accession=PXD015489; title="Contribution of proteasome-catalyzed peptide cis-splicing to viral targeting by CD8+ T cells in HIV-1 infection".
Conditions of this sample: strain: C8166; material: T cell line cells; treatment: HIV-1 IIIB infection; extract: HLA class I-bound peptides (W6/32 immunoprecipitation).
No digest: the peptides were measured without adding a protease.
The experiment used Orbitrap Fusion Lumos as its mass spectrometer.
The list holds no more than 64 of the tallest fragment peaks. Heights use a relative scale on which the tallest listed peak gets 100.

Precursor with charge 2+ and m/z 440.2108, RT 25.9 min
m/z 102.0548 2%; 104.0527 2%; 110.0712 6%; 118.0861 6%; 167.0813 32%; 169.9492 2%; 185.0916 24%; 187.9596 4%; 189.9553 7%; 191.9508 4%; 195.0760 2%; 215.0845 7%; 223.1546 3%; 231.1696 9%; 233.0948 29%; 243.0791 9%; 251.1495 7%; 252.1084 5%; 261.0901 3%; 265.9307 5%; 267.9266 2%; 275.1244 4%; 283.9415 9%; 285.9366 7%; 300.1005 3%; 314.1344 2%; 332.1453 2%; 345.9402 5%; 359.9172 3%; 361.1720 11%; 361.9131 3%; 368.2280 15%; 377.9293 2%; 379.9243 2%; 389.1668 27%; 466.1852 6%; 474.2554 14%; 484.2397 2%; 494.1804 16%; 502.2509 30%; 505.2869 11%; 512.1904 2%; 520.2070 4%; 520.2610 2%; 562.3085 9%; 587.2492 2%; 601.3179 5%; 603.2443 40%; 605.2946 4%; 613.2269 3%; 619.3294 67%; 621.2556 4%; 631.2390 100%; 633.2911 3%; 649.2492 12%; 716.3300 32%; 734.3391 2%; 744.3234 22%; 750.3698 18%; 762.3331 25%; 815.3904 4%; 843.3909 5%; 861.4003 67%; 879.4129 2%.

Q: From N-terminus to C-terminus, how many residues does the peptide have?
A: Length: 8 residues.

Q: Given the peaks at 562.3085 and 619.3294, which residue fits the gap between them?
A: Difference 57.0209, in line with glycine (G) (residue mass 57.0215).

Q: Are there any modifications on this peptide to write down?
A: No modifications to list.

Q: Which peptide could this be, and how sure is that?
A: EMGGHHIV
Est. probability: 99%
Could also be: n/a

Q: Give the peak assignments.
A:
* 118.09 = y1
* 231.17 = y2
* 368.23 = y3
* 505.29 = y4
* 562.31 = y5
* 619.33 = y6
* 750.37 = y7
* 261.09 = b2
* 512.19 = b5
* 649.25 = b6
* 762.33 = b7
* 243.08 = b2-H2O
* 300.10 = b3-H2O
* 494.18 = b5-H2O
* 631.24 = b6-H2O
* 744.32 = b7-H2O
* 102.05 = a1
* 233.09 = a2
* 621.26 = a6
* 734.34 = a7
* 879.41 = precursor
* 223.15 = int. HI-CO
* 251.15 = int. HI
* 252.11 = int. GGH
* 275.12 = int. HH
* 332.15 = int. GHH
* 389.17 = int. GGHH
* 104.05 = immonium M
* 110.07 = immonium H

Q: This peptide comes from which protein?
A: Hypoxanthine-guanine phosphoribosyltransferase (HPRT1, P00492), residues 56 to 63.